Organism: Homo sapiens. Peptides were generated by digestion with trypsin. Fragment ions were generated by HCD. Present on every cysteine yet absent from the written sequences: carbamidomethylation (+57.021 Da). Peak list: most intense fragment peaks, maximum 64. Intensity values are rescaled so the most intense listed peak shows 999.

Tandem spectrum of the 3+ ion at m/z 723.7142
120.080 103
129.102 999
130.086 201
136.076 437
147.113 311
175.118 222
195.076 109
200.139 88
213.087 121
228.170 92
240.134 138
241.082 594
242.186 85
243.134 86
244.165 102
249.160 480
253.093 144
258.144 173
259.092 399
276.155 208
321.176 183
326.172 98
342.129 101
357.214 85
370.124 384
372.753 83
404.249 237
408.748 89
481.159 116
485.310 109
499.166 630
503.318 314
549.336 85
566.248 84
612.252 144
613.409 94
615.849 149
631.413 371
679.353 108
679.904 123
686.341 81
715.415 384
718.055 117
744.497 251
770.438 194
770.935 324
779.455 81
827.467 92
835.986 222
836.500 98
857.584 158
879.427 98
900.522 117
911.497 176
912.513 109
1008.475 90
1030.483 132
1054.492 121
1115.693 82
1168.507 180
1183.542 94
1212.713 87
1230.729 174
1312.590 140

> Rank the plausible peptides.
[-17.0265]-QEEELQAKDEELLKVKEK
Confidence: 99%
Other possibilities: none close

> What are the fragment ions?
129.102 y1-18, 130.086 y1-17, 147.113 y1, 200.139 int AK, 213.087 a2, 228.170 int KV, 241.082 b2, 242.186 int LK, 243.134 int EL, 258.144 y2-18, 259.092 int EE, 276.155 y2, 342.129 a3, 357.214 int VKE, 370.124 b3, 372.753 y6^2, 404.249 y3, 481.159 b4-18, 485.310 y4-18, 499.166 b4, 503.318 y4, 549.336 y9-18^2, 612.252 b5, 613.409 y5-18, 615.849 y10^2, 631.413 y5, 679.904 y11^2, 715.415 y12^2, 744.497 y6, 770.438 y13-18^2, 770.935 y13-17^2, 827.467 y14-17^2, 835.986 y14^2, 857.584 y7

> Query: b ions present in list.
b2, b3, b4 and b5.

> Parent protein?
Myosin-10 (MYH10, P35580), residues 850 to 867.